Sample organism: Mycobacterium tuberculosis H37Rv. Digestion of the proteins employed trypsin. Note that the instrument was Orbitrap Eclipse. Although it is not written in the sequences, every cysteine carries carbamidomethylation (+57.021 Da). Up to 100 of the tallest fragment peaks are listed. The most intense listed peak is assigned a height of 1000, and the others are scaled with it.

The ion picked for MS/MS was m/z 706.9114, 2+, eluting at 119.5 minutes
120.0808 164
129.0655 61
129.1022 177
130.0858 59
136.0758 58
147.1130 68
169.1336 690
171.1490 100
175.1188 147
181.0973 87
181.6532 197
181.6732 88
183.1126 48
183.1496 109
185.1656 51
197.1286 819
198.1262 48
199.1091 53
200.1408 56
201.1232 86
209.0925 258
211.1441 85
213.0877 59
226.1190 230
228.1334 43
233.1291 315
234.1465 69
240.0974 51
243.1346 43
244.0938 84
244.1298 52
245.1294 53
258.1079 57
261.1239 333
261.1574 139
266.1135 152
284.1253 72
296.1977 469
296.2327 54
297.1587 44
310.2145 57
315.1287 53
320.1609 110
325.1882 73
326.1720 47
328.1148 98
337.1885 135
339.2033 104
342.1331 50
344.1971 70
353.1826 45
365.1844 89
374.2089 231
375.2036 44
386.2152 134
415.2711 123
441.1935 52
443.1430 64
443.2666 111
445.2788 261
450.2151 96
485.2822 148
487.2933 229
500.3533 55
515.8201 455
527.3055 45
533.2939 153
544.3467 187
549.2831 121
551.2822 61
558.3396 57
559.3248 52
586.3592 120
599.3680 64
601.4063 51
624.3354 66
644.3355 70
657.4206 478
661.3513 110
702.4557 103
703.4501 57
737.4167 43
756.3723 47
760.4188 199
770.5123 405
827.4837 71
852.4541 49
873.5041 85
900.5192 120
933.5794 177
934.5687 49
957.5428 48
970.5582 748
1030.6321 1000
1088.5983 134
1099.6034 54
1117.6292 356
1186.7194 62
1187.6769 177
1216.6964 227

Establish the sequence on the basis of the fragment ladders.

The precursor has m/z 706.9114 and charge 2+, which gives a neutral mass of 1411.808 Da.

y-ion series, C-terminus onward, starting at 19.018 (water plus a proton):
y1 147.1130: +128.0952 = K
y2 234.1465: +87.0335 = S
y(n) 533.2939: +299.1474 = maybe L/I + W; order not shown
y(n) 661.3513: +128.0574 = Q
y(n) 760.4188: +99.0675 = V
y(n) 873.5041: +113.0853 = L/I
y(n) 970.5582: +97.0541 = P
y(n) 1117.6292: +147.0710 = F
y(n) 1216.6964: +99.0672 = V
MH+ - last y ion: 196.12 = maybe P + V; order not shown

b series, read from the N-terminus, beginning at a proton (1.007):
b2 197.1286: +196.1213 = maybe P + V; order not shown
b3 296.1977: +99.0691 = V
b4 443.2666: +147.0689 = F

Reading, N- to C-terminus: <gap 196.1213>VFPLVQ<gap 299.1474>SK (unresolved stretches are given as masses). Each L may be isoleucine.

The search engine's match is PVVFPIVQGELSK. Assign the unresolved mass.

196.1213 = PV (calculated 196.121)
299.1474 = GEL (calculated 299.148)
The whole peptide comes to 1411.808 Da, against 1411.808 measured.

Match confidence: secure
Peak assignments:
147.1130 y1
234.1465 y2
533.2939 y5
661.3513 y6
760.4188 y7
873.5041 y8
970.5582 y9
1117.6292 y10
1216.6964 y11
197.1286 b2
296.1977 b3
443.2666 b4
129.1022 y1-H2O
130.0858 y1-NH3
169.1336 a2
415.2711 a4
310.2145 internal PIV
315.1287 internal QGE
344.1971 internal VFP
624.3354 internal PIVQGE
120.0808 imm. F